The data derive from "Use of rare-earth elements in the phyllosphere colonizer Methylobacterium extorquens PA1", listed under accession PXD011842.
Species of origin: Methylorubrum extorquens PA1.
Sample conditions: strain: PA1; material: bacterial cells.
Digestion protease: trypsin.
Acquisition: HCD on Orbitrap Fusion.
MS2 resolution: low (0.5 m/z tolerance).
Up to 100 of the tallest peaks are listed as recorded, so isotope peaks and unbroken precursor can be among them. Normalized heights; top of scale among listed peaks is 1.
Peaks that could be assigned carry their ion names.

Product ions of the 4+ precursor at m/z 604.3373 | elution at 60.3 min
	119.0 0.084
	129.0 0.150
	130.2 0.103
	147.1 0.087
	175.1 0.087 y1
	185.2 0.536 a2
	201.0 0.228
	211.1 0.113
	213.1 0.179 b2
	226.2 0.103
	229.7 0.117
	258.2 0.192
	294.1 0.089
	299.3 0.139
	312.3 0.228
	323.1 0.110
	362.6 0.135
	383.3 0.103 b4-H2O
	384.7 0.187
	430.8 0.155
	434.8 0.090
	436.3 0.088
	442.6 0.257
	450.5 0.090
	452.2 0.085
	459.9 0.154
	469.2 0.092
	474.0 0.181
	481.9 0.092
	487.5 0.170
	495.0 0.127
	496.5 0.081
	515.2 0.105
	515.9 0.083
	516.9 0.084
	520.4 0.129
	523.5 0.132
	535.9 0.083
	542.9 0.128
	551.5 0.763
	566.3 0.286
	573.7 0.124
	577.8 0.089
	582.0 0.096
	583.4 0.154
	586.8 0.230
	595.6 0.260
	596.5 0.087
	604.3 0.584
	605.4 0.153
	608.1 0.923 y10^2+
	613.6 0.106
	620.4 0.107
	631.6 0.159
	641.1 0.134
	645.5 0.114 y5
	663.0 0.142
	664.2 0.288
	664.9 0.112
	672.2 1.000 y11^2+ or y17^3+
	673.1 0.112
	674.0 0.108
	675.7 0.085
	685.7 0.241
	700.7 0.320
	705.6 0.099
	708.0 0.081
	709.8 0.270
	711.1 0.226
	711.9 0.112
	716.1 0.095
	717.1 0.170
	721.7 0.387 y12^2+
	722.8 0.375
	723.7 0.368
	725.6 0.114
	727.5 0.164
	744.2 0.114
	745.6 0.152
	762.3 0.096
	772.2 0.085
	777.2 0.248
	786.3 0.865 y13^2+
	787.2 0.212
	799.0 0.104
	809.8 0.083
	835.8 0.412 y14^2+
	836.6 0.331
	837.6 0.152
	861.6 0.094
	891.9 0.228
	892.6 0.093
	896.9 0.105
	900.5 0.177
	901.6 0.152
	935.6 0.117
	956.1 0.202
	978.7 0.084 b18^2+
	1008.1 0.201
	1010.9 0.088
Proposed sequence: IVSTSQEVEVQILEVDSVKRR - 99%
Theoretical neutral mass: 2413.3177 Da | Source protein: 30S ribosomal protein S1 (rpsA, A0A1S1P200) | Organism: Methylorubrum extorquens | Residues the ladder does not order: I1-V2, S3-E7, V10-Q11, I12-D16, S17-V18, K19-R20